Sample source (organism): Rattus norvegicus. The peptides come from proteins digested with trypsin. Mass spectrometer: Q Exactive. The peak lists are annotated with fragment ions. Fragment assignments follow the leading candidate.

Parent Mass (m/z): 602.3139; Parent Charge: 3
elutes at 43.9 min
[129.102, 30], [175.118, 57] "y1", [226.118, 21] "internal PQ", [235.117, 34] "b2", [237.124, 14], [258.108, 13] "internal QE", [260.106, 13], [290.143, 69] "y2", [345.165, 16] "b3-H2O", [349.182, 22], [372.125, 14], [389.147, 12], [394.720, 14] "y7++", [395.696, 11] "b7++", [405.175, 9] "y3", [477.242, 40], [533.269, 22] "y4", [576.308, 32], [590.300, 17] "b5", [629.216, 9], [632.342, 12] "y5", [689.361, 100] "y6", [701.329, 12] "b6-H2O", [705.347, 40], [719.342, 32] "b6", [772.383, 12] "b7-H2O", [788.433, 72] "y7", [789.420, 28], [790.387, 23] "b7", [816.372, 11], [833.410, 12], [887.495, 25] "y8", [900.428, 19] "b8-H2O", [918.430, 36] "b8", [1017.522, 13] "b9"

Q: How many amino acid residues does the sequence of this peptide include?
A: 16 residues long.

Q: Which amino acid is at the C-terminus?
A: Arginine (R)

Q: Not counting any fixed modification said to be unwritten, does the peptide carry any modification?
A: No modifications to list.

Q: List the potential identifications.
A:
1) HPQVQEAQVVGVKDDR [0.99]

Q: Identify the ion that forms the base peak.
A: m/z 689.361, ion y6, the last 6 residues (GVKDDR), charge 1+.

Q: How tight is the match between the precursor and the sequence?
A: The theoretical m/z is 602.3149, which gives an error of -1.6 ppm.

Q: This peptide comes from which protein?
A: Medium-chain acyl-CoA ligase ACSF2, mitochondrial (Acsf2, Q499N5), residues 532 to 547; it is shared, with other genes numbering 1.